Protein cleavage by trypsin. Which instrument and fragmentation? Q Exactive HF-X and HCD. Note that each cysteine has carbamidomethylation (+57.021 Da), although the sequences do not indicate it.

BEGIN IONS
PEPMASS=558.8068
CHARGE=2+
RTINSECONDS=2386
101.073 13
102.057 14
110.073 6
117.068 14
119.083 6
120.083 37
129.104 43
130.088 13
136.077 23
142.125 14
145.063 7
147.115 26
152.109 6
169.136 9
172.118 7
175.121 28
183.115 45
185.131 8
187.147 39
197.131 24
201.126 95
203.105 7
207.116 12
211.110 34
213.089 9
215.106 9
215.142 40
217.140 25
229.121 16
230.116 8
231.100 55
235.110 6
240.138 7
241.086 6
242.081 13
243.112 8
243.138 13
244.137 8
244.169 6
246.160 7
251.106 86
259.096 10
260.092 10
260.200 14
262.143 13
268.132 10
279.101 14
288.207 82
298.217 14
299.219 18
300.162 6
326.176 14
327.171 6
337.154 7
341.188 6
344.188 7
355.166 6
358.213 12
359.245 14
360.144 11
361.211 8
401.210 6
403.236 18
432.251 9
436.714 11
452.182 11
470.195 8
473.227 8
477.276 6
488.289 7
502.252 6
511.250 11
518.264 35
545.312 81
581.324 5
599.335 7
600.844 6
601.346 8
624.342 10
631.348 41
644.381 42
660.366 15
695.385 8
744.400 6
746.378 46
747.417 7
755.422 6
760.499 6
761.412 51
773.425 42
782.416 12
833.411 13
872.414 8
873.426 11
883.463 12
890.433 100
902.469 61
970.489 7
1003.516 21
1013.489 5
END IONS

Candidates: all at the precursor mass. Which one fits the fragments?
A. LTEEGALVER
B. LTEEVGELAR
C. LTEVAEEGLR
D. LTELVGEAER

B = LTEEVGELAR.

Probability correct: 99%
Fragment annotation: y1 175.12 | y2 246.16 | y3 359.25 | y4 488.29 | y5 545.31 | y6 644.38 | y7 773.43 | y8 902.47 | y9 1003.52 | b2 215.14 | b3 344.19 | b4 473.23 | b2-H2O 197.13 | b3-H2O 326.18 | a2 187.15 | internal GEL 300.16 | internal TEE 360.14 | immonium E 102.06
Probably co-isolated: EVGSDLDDIR, 2+, precursor 559.78. Ions: b2 229.12 | y2 288.21 | y3 403.24 | y4 518.26 | y5 631.35 | y6 746.38 | y7 833.41 | y8 890.43